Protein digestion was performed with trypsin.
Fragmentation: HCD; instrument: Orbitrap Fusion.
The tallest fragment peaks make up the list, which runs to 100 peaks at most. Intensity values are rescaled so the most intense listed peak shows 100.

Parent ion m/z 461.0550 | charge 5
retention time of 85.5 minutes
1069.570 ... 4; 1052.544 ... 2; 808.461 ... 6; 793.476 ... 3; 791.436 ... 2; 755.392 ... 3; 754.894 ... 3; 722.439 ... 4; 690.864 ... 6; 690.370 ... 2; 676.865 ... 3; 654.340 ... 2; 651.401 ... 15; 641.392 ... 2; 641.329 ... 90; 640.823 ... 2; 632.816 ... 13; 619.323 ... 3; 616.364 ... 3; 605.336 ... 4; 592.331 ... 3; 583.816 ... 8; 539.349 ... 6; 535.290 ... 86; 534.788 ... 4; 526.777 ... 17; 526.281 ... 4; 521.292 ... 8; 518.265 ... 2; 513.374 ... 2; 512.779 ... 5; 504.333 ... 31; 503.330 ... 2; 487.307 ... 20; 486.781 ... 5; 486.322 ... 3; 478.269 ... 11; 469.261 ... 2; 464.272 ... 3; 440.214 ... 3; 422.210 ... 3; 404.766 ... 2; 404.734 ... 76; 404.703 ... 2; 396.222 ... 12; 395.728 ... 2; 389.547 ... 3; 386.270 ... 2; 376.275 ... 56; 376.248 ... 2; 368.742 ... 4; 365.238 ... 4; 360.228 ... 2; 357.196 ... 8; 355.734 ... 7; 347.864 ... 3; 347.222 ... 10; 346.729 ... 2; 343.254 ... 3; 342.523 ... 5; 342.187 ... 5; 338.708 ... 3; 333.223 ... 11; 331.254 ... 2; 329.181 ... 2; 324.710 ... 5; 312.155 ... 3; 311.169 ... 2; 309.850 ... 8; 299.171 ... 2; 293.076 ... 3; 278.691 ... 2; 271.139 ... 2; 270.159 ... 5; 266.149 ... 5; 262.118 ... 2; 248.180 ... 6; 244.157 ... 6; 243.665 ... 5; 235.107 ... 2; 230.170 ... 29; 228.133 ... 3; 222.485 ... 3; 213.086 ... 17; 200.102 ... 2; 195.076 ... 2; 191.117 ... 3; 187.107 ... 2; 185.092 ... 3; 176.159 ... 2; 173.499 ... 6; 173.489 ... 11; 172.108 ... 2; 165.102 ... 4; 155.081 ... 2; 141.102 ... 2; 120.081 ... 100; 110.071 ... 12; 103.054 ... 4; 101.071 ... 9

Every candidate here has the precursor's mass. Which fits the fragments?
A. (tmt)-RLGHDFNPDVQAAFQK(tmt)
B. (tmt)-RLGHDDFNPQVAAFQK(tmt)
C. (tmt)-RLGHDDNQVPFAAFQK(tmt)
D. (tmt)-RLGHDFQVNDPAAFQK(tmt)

Best fit: A
b and y ions matched: 20 for A, 14 for B, 12 for C and 13 for D.

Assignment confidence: confident
Fragment assignments: 376.275 = y1+ | 504.333 = y2+ | 651.401 = y3+ | 722.439 = y4+ | 793.476 = y5+ | 386.270 = b1+ | 278.691 = b3++ | 347.222 = b4++ | 808.461 = b5+ | 404.734 = b5++ | 270.159 = b5+++ | 478.269 = b6++ | 1069.570 = b7+ | 535.290 = b7++ | 357.196 = b7+++ | 583.816 = b8++ | 389.547 = b8+++ | 641.329 = b9++ | 690.864 = b10++ | 754.894 = b11++ | 486.322 = y2-H2O+ | 487.307 = y2-NH3+ | 244.157 = y2-NH3++ | 539.349 = b3-NH3+ | 338.708 = b4-NH3++ | 791.436 = b5-NH3+ | 395.728 = b5-H2O++ | 396.222 = b5-NH3++ | 469.261 = b6-H2O++ | 1052.544 = b7-NH3+ | 526.281 = b7-H2O++ | 526.777 = b7-NH3++ | 632.816 = b9-NH3++ | 172.108 = internal QA-CO | 185.092 = internal PD-CO | 200.102 = internal QA | 213.086 = internal PD | 228.133 = internal VQ | 262.118 = internal FN | 271.139 = internal QAA | 299.171 = internal VQA | 312.155 = internal PDV | 440.214 = internal PDVQ | 101.071 = immonium Q | 110.071 = immonium H | 120.081 = immonium F | 230.170 = intact tag | 755.392 = b11++ isotope